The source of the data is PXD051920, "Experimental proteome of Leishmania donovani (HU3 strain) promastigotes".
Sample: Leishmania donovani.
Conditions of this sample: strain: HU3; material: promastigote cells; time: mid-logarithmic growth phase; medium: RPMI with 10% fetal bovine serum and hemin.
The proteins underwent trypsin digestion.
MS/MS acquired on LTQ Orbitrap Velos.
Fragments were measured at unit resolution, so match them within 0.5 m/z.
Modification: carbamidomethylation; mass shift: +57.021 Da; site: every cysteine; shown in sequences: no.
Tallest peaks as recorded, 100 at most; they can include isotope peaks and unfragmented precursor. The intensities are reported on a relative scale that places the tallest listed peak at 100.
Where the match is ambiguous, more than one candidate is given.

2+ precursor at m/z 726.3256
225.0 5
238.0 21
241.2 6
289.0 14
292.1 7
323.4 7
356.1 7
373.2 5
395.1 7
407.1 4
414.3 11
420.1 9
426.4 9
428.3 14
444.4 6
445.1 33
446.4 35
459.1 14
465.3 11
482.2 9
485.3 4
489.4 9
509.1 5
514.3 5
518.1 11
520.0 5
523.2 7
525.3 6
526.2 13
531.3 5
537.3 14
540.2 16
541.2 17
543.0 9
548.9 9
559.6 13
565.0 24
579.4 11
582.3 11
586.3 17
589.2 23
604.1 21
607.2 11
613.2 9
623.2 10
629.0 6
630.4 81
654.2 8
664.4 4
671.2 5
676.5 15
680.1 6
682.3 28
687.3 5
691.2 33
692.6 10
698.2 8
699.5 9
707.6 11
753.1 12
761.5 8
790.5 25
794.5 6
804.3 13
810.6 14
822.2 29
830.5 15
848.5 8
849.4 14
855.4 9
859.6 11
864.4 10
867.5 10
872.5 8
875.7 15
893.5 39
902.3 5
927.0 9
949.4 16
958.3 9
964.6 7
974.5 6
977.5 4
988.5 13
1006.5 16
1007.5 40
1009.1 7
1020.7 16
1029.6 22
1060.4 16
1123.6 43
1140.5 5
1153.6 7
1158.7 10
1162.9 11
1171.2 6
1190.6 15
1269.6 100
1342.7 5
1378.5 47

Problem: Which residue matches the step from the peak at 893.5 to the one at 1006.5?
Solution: Subtraction gives 113.0, which matches the residue mass of leucine or isoleucine (L/I) (113.1).

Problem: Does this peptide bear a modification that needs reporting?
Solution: No modifications to list.

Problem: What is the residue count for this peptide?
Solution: It has 13 residues.

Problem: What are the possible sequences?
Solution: GALGFIASMCDFY, probability 99%

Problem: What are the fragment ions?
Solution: 428.3 -> b5-H2O+ | 444.4 -> y3+ | 446.4 -> b5+ | 559.6 -> b6+ | 586.3 -> y4-H2O+ | 604.1 -> y4+ | 630.4 -> b7+ | 699.5 -> b8-H2O+ | 804.3 -> y6-H2O+ | 822.2 -> y6+ | 830.5 -> b9-H2O+ | 848.5 -> b9+ | 893.5 -> y7+ | 988.5 -> y8-H2O+ | 1006.5 -> y8+ | 1123.6 -> b11+ | 1153.6 -> y9+

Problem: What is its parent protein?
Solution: Gim5A protein, putative (CGC20_14885, A0A3Q8IVG4), residues 213 to 225.

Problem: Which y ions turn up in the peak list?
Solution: y3, y4, y6, y7, y8 and y9.

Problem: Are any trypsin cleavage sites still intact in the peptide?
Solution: None.

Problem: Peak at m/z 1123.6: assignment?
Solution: m/z 1123.6 is due to b11+, that is, the first 11 residues (GALGFIASMCD), charge 1+.